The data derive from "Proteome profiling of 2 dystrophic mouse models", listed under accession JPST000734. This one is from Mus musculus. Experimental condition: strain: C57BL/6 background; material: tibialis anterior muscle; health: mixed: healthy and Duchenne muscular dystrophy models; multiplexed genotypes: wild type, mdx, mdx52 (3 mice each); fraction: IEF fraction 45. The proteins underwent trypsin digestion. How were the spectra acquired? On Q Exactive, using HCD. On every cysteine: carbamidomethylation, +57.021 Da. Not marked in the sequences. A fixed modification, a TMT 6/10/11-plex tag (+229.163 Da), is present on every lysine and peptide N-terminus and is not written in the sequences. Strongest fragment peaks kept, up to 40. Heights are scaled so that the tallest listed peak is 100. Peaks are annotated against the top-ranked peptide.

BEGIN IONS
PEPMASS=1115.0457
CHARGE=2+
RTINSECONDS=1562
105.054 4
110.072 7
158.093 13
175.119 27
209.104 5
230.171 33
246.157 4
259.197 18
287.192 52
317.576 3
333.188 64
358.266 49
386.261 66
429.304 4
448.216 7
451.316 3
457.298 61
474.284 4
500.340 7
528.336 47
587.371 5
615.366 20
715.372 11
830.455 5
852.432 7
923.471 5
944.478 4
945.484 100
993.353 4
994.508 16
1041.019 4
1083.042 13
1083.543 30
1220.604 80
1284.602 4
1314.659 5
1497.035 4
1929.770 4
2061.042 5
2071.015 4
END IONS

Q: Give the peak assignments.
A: immonium H (110.072), y1-17 (158.093), y1 (175.119), AH internal (209.104), tag ion (230.171), y2 (246.157), a1 (259.197), b1 (287.192), y3 (333.188), a2 (358.266), b2 (386.261), a3 (429.304), y4 (448.216), b3 (457.298), a4 (500.340), b4 (528.336), a5 (587.371), b5 (615.366), y7-64 (715.372), b7 (830.455), y8-64 (852.432), y9-64 (923.471), b8 (945.484), y10-64 (994.508), precursor-64^2 (1083.042), precursor-64^2 M+1 (1083.543), y12-64 (1220.604), y12 (1284.602)

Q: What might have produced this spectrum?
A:
1. GVAASTNDPEAAHAM[Oxidation]LDSAR (prob. 99%)

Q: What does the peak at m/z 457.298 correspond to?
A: Ion: b3. m/z: 457.298. Corresponds to the first 3 residues (GVA), charge 1+.